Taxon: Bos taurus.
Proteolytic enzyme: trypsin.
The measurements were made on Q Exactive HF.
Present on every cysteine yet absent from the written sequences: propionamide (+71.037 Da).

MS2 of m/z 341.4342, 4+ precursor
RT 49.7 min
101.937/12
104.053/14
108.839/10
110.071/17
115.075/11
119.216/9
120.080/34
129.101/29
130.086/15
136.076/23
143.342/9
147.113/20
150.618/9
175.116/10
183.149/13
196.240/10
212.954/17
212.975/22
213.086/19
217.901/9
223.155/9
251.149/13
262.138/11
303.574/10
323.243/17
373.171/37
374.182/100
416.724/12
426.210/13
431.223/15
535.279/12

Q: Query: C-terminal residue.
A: Lysine, symbol K.

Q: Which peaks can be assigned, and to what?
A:
- y1 +K, 147.11
- y2 +D, 262.14
- b2 +HL, 251.15
- b4 +FH, 535.28
- b6++ +PD, 374.18
- y1-H2O, 129.10
- y1-NH3, 130.09
- y3-NH3, 373.17
- a2, 223.16
- internal PD, 213.09
- immonium H, 110.07
- immonium F, 120.08

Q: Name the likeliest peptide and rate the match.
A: HLFHPDLLQDK (0.99)

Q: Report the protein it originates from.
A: Peroxisomal 2,4-dienoyl-CoA reductase [(3E)-enoyl-CoA-producing] (DECR2, Q3ZBW6), residues 19 to 29.

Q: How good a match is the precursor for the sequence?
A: Compared with the calculated m/z (341.4346), the error amounts to -1.1 ppm.

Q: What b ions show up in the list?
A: b2, b4 and b6.